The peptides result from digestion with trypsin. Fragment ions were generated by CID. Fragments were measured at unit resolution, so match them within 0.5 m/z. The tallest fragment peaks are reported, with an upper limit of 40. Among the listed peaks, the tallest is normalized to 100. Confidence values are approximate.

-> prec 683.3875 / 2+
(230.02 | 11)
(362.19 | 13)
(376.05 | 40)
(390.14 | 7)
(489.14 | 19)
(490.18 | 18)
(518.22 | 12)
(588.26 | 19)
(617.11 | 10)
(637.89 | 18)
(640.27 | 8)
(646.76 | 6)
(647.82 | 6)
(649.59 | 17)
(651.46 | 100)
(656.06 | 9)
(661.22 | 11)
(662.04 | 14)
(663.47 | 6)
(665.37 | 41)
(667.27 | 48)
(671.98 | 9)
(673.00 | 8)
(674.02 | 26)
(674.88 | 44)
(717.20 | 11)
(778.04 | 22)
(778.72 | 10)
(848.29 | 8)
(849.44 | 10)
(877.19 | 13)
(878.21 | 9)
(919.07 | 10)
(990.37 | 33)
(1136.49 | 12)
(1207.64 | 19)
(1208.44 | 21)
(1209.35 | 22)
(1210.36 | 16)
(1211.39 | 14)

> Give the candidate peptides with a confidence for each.
(+229.16)-C(+57.02)QMEVIK(+229.16)
Confidence: very strong
Could also be: none close

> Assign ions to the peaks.
362.19 is a1, 376.05 is y1, 390.14 is b1, 489.14 is y2, 518.22 is b2, 588.26 is y3, 674.02 is parent-H2O++, 717.20 is y4, 778.04 is b4, 848.29 is y5, 877.19 is b5, 878.21 is b5 isotope, 990.37 is b6

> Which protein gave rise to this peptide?
Death-associated protein kinase 1 (DAPK1, P53355, Homo sapiens), residues 555 to 561 (shared; other genes: 1).

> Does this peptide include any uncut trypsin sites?
There are none.

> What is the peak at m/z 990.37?
At m/z 990.37 the ion is b6, which denotes the first 6 residues (CQMEVI), charge 1+.